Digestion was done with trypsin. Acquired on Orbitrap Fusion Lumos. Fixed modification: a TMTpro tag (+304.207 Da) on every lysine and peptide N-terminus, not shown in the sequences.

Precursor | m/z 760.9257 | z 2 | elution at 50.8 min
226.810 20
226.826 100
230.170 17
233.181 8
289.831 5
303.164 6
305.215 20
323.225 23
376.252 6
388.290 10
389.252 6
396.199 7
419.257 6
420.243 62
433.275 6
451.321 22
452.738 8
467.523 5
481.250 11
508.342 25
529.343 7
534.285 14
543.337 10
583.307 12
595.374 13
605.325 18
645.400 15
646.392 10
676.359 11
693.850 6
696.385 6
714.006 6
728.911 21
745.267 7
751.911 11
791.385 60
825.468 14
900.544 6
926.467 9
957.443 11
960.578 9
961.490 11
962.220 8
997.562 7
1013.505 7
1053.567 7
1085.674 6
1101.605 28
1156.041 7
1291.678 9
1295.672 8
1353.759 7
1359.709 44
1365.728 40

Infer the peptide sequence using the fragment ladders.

Given a precursor m/z of 760.9257 and a charge of 2+, the neutral mass equals 1519.837 Da.

The y series is read from the C-terminus and starts from water plus a proton (19.018):
y1 451.321: +432.303 = K(+304.21)
y2 508.342: +57.021 = G
y3 595.374: +87.032 = S
y5 825.468: +230.094 = a gap that may be E + T, or M + V (this step gives no order)
y7 1101.605: +276.137 = a gap that may be L/I + Y (this step gives no order)
Gap between the last y ion and the whole peptide (MH+): 419.24 = possibly D, after taking off the terminal +304.21

b-ion series, N-terminus onward, starting at 1.007 (a proton):
b1 420.243: +419.236 = possibly D, after taking off the terminal +304.21
b2 583.307: +163.064 = Y
b3 696.385: +113.078 = L/I
b5 926.467: +230.082 = a gap that may be E + T (this step gives no order)
b6 1013.505: +87.038 = S
Subtract the last b ion from the whole peptide (MH+, less water): 489.33 = a gap that may be G + K(+304.21) (this step gives no order)

Result: [419.236 Da]YL[230.082 Da]SGK, incomplete where a mass is shown. Mass does not tell L from I, so L stands for either.

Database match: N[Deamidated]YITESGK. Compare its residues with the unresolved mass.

419.236 Da is [TMTpro]-N[Deamidated], whose residues add up to 419.234.
230.082 Da is TE, whose residues add up to 230.090.
The whole peptide comes to 1519.838 Da, against 1519.837 measured.

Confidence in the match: confident, 99%
Labelled peaks: b1+ at 420.243; y7+ at 1101.605; y2+ at 508.342; y1+ at 451.321; whole tag at 305.215; y5+ at 825.468; y3+ at 595.374; b2+ at 583.307; parent-H2O++ at 751.911; b5+ at 926.467; b6+ at 1013.505; b3+ at 696.385